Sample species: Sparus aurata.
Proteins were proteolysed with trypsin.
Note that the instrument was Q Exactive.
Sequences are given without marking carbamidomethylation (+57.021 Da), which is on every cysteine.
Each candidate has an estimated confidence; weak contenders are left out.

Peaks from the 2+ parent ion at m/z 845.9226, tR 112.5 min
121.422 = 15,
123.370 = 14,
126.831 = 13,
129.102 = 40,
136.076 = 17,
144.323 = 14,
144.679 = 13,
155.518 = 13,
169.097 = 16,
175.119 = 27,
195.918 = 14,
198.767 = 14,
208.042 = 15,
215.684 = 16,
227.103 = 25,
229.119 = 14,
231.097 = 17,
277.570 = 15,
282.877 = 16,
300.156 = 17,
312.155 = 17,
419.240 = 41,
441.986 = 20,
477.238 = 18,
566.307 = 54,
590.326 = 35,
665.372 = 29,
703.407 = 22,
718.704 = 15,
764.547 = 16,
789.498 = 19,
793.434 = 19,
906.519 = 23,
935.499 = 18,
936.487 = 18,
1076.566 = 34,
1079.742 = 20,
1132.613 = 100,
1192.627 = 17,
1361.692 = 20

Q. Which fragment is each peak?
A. 175.119 = y1, 419.240 = y3, 566.307 = y4, 665.372 = y5, 793.434 = y6, 906.519 = y7, 1132.613 = y9, 1361.692 = y11, 312.155 = b3-H2O

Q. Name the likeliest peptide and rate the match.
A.
1. VTEDNPELQVFPFR [0.99]

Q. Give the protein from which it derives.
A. RNA helicase aquarius (AQR, A0A671V0T6), residues 738 to 751.

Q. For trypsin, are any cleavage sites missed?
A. It has none.